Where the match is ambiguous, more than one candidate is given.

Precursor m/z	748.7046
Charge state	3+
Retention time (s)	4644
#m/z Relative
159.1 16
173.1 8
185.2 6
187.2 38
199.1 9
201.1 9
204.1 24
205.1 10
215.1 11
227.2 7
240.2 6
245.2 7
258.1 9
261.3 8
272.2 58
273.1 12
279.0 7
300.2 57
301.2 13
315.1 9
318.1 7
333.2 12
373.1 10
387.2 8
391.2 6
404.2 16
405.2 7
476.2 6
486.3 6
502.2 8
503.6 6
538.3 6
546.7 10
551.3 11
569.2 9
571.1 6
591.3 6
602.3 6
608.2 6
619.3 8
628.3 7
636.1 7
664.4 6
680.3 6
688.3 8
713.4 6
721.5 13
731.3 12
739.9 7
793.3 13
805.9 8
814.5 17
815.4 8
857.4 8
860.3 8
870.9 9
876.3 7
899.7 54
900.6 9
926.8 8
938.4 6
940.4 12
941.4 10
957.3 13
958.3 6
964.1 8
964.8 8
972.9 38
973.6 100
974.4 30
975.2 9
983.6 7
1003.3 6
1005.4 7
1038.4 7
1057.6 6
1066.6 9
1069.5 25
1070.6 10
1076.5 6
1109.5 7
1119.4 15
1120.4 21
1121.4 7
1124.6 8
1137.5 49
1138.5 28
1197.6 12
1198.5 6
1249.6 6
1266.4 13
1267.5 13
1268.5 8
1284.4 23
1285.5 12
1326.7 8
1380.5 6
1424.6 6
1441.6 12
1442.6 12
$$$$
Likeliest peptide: LWFGLSVDEKEFNQFAEGK (prob. 0.99)
Mods: none
Calculated monoisotopic mass: 2243.0899 Da
Precursor error: +0.9 ppm
Backbone bonds with an ion: 14 of 18
Organism: Homo sapiens
Measured neutral mass: 2243.092 Da
Residues whose order the peaks leave open: L1-W2, S6-V7, N13-Q14, G18-K19
Peaks accounted for:
- imm W, 159.1
- y2-NH3, 187.2
- y2, 204.1
- a2, 272.2
- b2, 300.2
- y3-H2O, 315.1
- y3, 333.2
- y4-NH3, 387.2
- y4, 404.2
- b4-H2O, 486.3
- y5, 551.3
- y12²⁺, 721.5
- y7, 793.3
- y14²⁺, 814.5
- y15²⁺, 870.9
- y16²⁺, 899.7
- y8, 940.4
- y17²⁺, 972.9
- y9, 1069.5
- y9 M+1, 1070.6
- y10, 1197.6
- y10 M+1, 1198.5
- y11, 1326.7
- y12-NH3, 1424.6
- y12, 1441.6
- y12 M+1, 1442.6

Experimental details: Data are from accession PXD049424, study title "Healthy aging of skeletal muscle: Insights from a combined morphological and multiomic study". Sample species: Homo sapiens. Experimental condition: material: skeletal muscle biopsy; clinical group: healthy (no neuromuscular disorder); extract: whole tissue protein lysate, tryptic digest. Digest: trypsin. Recorded with HCD fragmentation (instrument: Orbitrap Fusion Lumos). Fragment masses are of low resolution, good to about 0.5 m/z.